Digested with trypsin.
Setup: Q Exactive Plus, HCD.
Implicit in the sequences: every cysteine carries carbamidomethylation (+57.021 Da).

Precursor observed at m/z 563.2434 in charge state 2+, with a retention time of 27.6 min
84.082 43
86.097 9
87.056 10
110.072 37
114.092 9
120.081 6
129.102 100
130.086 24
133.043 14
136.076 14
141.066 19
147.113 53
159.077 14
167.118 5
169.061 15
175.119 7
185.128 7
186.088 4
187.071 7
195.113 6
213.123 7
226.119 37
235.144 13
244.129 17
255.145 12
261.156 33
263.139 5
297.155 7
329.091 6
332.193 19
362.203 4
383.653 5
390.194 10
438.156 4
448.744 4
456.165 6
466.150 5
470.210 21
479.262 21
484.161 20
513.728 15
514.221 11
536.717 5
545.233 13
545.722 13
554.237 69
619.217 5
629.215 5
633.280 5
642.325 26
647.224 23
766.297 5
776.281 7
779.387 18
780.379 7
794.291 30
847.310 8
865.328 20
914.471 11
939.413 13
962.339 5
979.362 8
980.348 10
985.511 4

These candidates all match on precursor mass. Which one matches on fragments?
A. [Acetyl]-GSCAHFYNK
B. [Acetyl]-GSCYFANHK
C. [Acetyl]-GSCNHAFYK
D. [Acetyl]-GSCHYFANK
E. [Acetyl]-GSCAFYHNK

Choice D, [Acetyl]-GSCHYFANK. Count the b and y ions that match: 10 for A, 8 for B, 8 for C, 15 for D and 10 for E.

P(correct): 0.90
Annotated peaks: 147.11 = y1 +K | 261.16 = y2 +N | 332.19 = y3 +A | 479.26 = y4 +F | 642.33 = y5 +Y | 779.39 = y6 +H | 390.19 = y6++ | 939.41 = y7 +C | 470.21 = y7++ | 513.73 = y8++ +S | 187.07 = b2 +[Acetyl]-GS | 484.16 = b4 +CH | 647.22 = b5 +Y | 794.29 = b6 +F | 865.33 = b7 +A | 129.10 = y1-H2O | 130.09 = y1-NH3 | 244.13 = y2-NH3 | 169.06 = b2-H2O | 329.09 = b3-H2O | 466.15 = b4-H2O | 629.22 = b5-H2O | 776.28 = b6-H2O | 962.34 = b8-NH3 | 159.08 = a2 | 456.17 = a4 | 766.30 = a6 | 554.24 = parent-H2O++ | 186.09 = internal AN | 84.08 = Imm-K-NH3 | 87.06 = Imm-N | 110.07 = Imm-H | 120.08 = Imm-F | 133.04 = Imm-C(cam) | 136.08 = Imm-Y